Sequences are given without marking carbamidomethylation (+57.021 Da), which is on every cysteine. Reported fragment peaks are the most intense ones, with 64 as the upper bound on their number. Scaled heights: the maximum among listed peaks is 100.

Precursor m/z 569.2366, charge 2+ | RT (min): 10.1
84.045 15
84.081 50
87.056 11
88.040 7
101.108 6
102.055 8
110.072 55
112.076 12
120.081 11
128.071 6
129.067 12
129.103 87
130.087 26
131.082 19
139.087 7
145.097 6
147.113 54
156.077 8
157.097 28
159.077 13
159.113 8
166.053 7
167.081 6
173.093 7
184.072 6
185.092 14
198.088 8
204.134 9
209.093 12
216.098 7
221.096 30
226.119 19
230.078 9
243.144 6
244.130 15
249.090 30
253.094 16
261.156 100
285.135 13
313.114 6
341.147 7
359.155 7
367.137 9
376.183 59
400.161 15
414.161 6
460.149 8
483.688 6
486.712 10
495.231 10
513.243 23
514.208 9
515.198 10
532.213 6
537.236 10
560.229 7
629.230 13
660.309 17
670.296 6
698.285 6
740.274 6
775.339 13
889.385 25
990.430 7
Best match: M[+15.9949]TNDFHN[+0.9840]NK
Match confidence: firm
Modified residues: oxidation on M1 and deamidation on N7; Molecular formula: C46H68N14O18S; Error: +2.6 ppm; Bond coverage: 8 of 8; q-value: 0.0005; From protein: Small ribosomal subunit protein eS17 (rps-17, O01692); Position in protein: 24-32; Organism: Caenorhabditis elegans; Neutral mass: 1136.459 Da; Residues whose order the peaks leave open: none
Annotated peaks: 261.156 [y2], 129.103 [y1-18], 376.183 [y3], 110.072 [imm(H)], 147.113 [y1], 84.081 [imm(K-17)], 221.096 [a2], 249.090 [b2], 130.087 [y1-17], 889.385 [y7], 513.243 [y4], 660.309 [y5], 253.094 [int HN[+0.9840]], 400.161 [int DFH], 244.130 [y2-17], 185.092 [b2-64], 285.135 [int FH], 775.339 [y6], 87.056 [imm(N)], 120.081 [imm(F)], 486.712 [y8-18^2+], 495.231 [y4-18], 537.236 [precursor-64^2+], 514.208 [int NDFH], 367.137 [int HN[+0.9840]N], 230.078 [int ND], 198.088 [int TN-18], 460.149 [b4-18], 560.229 [precursor-18^2+], 88.040 [imm(D)], 990.430 [y8], 359.155 [y3-17], 216.098 [int TN], 243.144 [y2-18], 414.161 [b4-64], 101.108 [imm(K)], 698.285 [b6-64]

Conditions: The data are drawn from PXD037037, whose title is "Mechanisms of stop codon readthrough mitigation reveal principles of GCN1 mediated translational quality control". Organisms in this study: Caenorhabditis elegans and Homo sapiens. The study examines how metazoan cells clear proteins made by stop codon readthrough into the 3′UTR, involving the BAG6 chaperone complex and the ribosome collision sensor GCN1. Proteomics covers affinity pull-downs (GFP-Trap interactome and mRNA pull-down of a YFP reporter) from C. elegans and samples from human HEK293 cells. Enzyme: trypsin. Which instrument and fragmentation? Q Exactive HF and HCD.